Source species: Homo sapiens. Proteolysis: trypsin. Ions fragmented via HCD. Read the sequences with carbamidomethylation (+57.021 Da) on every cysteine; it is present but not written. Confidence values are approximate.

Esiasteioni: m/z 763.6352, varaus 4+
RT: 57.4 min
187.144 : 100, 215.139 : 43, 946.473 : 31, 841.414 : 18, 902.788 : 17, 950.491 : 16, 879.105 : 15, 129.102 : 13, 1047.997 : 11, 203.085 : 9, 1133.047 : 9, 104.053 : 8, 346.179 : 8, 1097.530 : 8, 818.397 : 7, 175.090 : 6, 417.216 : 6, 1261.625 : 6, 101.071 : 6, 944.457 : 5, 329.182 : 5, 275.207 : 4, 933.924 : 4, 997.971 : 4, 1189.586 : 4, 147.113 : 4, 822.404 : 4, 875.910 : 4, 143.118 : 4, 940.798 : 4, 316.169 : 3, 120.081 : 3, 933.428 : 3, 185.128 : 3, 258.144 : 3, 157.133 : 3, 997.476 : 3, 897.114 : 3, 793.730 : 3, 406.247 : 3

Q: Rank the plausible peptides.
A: TLMALGSLAVTKN(deam)DGHYRGDPNWFMKK
Estimated probability: 0.99

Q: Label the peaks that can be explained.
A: imm(M) = 104.053, imm(F) = 120.081, y1-H2O+ = 129.102, y1+ = 147.113, int(AL-CO) = 157.133, int(MA-CO) = 175.090, int(AL) = 185.128, a2+ = 187.144, int(MA) = 203.085, b2+ = 215.139, int(LGS) = 258.144, y2+ = 275.207, int(LMA) = 316.169, int(ALGS) = 329.182, b3+ = 346.179, y3+ = 406.247, b4+ = 417.216, y13++ = 818.397, y21+++ = 822.404, y22+++ = 841.414, y14++ = 875.910, y23+++ = 879.105, y24+++ = 902.788, y15++ = 933.428, y15++ isotope = 933.924, y25+++ = 946.473, y7+ = 950.491, y16++ = 997.476, y16++ isotope = 997.971, y17++ = 1047.997, y18++ = 1097.530, y19++ = 1133.047, y20++ = 1189.586, y22++ = 1261.625

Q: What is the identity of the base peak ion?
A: m/z 187.144: a2+, the first 2 residues (TL), charge 1+, minus CO.

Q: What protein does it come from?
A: Transgelin (TAGLN, Q01995), residues 129 to 155.

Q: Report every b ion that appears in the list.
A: b2, b3 and b4.